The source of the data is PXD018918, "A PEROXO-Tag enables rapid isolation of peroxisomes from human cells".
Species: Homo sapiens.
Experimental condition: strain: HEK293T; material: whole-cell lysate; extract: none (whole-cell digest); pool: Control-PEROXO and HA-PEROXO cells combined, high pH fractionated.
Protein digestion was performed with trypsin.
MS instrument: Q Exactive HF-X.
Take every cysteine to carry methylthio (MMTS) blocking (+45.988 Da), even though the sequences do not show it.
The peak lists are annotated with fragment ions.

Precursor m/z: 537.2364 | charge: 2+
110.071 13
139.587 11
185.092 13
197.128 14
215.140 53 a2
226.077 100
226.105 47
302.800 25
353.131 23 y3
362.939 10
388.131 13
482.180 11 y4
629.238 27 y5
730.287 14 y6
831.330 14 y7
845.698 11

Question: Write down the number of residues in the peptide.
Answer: 9 residues.

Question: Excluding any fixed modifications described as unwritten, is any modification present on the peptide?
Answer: No modifications to list.

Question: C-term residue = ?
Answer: K, that is, lysine.

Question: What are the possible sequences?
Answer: EITTFEGCK (confidence 0.99)

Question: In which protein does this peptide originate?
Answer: RNA-binding protein 28 (RBM28, Q9NW13), residues 64 to 72.